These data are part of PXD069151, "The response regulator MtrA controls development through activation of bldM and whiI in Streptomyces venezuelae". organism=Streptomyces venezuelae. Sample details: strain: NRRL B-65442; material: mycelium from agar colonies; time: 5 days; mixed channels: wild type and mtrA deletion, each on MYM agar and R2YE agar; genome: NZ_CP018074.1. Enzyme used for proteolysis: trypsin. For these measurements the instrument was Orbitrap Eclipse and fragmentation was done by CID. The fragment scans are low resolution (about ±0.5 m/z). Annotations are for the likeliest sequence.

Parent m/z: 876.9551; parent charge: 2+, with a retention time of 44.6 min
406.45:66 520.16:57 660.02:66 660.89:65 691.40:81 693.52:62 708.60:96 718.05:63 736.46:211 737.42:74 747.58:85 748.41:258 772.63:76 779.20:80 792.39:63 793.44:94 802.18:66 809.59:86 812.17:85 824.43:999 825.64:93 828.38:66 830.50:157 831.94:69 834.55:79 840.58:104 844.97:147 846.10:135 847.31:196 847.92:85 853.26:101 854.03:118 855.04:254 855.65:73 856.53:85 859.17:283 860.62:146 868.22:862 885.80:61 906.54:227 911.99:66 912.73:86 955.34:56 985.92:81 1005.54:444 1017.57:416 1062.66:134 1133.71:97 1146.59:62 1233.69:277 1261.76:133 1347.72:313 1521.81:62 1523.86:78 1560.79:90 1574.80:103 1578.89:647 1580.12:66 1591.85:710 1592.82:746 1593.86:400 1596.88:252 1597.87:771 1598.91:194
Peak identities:
691.40	y6
748.41	y7 +G
1017.57	y10 +GLV
1146.59	y11 +E
1233.69	y12 +S
1347.72	y13 +N
406.45	b1 +[TMTpro]-T
736.46	b4 +NSE
793.44	b5 +G
906.54	b6 +L
1005.54	b7 +V
1062.66	b8 +G
1133.71	b9 +A
1261.76	b10 +Q
1578.89	b13 +TTD
830.50	y8-NH3
1560.79	b13-H2O
868.22	p-H2O²⁺
737.42	b4 13C
Candidates, best first:
1. [TMTpro]-TNSEGLVGAQTTDR 99%
Modifications: a TMTpro tag on the N-terminus
Elemental formula: C65[13C]7H122N20[15N]2O28
Monoisotopic mass: 1751.8974 Da
Taxon: Streptomyces venezuelae
Residues the ladder does not order: T11-D13